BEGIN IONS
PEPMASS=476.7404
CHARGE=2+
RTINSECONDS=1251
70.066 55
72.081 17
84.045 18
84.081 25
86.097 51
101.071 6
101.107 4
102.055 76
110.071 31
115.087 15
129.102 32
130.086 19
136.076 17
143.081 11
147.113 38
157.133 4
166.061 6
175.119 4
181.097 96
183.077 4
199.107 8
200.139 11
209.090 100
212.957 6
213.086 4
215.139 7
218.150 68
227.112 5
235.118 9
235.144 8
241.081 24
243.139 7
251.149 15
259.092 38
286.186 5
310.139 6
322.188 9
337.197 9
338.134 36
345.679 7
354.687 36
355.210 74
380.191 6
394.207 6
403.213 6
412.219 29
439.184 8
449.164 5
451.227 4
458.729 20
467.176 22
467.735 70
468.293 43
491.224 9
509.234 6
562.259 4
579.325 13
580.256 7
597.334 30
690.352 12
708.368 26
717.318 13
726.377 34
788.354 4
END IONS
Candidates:
1) EPEEIHAK (99%)
Modified residues: none
Molecular formula: C41H65N11O15
Calculated mass: 951.4662 Da
Precursor mass error: +0.1 ppm
Cleavages seen: 7 of 7
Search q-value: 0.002
Protein match: Methanethiol oxidase (SELENBP1, Q2KJ32)
Location: 123-130
Order not shown by the fragments: none
Fragment ions: 147.113 y1, 218.150 y2, 355.210 y3, 468.293 y4, 597.334 y5, 726.377 y6, 412.219 y7^2, 129.102 y1-18, 130.086 y1-17, 200.139 y2-18, 337.197 y3-18, 579.325 y5-18, 708.368 y6-18, 354.687 y6-18^2, 403.213 y7-18^2, 209.090 b2-18, 338.134 b3-18, 467.176 b4-18, 580.256 b5-18, 717.318 b6-18, 788.354 b7-18, 102.055 a1, 199.107 a2, 467.735 precursor-18^2, 241.081 int. EE-18, 251.149 int. IH, 259.092 int. EE, 322.188 int. IHA, 380.191 int. EIH, 451.227 int. EIHA, 509.234 int. EEIH, 70.066 imm. P, 84.045 imm. E-18, 84.081 imm. K-17, 86.097 imm. L/I, 101.107 imm. K, 110.071 imm. H

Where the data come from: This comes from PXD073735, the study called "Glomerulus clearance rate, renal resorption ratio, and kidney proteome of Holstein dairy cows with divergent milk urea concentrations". Material from Bos taurus was analysed. Proteolytic enzyme: trypsin. Mass spectrometer: Q Exactive HF.